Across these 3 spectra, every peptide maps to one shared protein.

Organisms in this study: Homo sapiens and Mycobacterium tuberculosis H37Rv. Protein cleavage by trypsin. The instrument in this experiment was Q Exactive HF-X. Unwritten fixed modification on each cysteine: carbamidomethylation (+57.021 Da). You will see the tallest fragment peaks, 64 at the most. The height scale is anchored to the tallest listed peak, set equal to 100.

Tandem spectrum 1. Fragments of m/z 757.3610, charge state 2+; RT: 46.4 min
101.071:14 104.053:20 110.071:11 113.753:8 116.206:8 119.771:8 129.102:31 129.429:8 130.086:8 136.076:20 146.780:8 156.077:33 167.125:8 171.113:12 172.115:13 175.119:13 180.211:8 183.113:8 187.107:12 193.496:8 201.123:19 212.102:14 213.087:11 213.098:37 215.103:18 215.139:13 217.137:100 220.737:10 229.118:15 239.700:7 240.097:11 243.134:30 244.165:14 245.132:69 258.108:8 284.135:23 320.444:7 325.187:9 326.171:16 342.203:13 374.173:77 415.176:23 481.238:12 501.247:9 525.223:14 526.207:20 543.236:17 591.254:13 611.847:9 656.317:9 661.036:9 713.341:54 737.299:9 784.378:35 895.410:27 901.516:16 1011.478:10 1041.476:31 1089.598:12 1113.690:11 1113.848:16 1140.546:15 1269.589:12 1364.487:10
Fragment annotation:
Q immonium	101.071
M immonium	104.053
H immonium	110.071
y1	156.077
GI internal	171.113
EV-28 internal	201.123
y2	213.098
LE-28 internal	215.139
a2	217.137
EV internal	229.118
EQ-18 internal	240.097
LE internal	243.134
b2	245.132
EQ internal	258.108
y3	284.135
LEV internal	342.203
b3	374.173
y4	415.176
y5-17	526.207
y5	543.236
y6	656.317
y7	713.341
y8	784.378
y9-17	895.410
y10	1041.476
y11	1140.546
y12	1269.589
Candidate sequences:
1) MLEVEQAGIQMAGH [0.99]

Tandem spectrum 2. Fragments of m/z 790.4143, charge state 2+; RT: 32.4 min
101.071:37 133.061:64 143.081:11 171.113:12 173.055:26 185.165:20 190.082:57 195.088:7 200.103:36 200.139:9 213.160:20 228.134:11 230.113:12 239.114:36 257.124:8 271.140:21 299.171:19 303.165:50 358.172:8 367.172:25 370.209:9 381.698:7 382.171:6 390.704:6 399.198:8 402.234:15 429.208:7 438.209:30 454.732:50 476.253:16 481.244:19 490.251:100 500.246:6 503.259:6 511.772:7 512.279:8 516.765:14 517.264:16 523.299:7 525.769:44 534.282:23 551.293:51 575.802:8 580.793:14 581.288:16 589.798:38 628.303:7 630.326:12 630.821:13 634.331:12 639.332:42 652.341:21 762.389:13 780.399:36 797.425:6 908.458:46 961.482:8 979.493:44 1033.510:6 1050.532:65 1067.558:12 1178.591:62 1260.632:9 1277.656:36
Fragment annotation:
Q immonium	101.071
y1	133.061
AA internal	143.081
IG internal	171.113
y2-17	173.055
VI-28 internal	185.165
y2	190.082
QA internal	200.103
QV-28 internal	200.139
VI internal	213.160
QV internal	228.134
TQ internal	230.113
b2	239.114
QQ internal	257.124
QAA internal	271.140
AQV internal	299.171
y3	303.165
TQQ internal	358.172
b3	367.172
AAQV internal	370.209
b7-18^2	381.698
b7^2	390.704
QQAA internal	399.198
y4	402.234
TQQA internal	429.208
b4	438.209
b8^2	454.732
b9-18^2	481.244
b9^2	490.251
b10-18^2	516.765
b10-18^2 M+1	517.264
a5	523.299
b10^2	525.769
b5	551.293
b11-18^2	580.793
b11-17^2	581.288
b11^2	589.798
b12-18^2	630.326
b12-17^2	630.821
b6-18	634.331
b12^2	639.332
b6	652.341
b7-18	762.389
b7	780.399
b8	908.458
b9-18	961.482
b9	979.493
b10-17	1033.510
b10	1050.532
b11	1178.591
b12-17	1260.632
b12	1277.656
Candidate sequences:
1) THQALTQQAAQVIGN [0.99]

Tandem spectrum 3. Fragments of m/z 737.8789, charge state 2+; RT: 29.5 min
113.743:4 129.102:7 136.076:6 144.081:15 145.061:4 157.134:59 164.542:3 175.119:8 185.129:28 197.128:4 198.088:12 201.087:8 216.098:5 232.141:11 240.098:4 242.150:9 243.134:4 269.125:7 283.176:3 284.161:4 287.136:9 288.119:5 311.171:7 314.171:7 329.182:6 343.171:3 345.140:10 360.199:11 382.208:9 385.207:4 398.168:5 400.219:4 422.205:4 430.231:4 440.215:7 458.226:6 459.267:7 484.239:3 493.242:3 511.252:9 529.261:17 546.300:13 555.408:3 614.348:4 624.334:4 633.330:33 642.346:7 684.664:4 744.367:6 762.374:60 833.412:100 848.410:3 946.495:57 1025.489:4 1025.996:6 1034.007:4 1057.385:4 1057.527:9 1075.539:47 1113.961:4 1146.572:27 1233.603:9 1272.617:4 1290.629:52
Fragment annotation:
GS internal	145.061
a2	157.134
y1	175.119
b2	185.129
GSA-18 internal	198.088
AE internal	201.087
GSA internal	216.098
y2	232.141
b3	242.150
EL internal	243.134
SAE internal	288.119
b4-18	311.171
AEL internal	314.171
b4	329.182
y3-17	343.171
GSAE internal	345.140
y3	360.199
b5-18	382.208
AELA internal	385.207
b5	400.219
y4	459.267
b6-18	511.252
b6	529.261
y5	546.300
a7	614.348
b7-18	624.334
y6	633.330
b7	642.346
y7-18	744.367
y7	762.374
y8	833.412
y9	946.495
y10-18	1057.527
y10	1075.539
y11	1146.572
y12	1233.603
y13-18	1272.617
y13	1290.629
Candidate sequences:
1) AIGSAELAESSVQGR [0.99]

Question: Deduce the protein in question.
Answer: PspA protein (pspA, P9WHP5, Mycobacterium tuberculosis).

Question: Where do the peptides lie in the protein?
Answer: THQALTQQAAQVIGN (40-54), AIGSAELAESSVQGR (200-214), MLEVEQAGIQMAGH (215-228).

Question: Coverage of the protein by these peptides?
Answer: 44/270 residues (16%).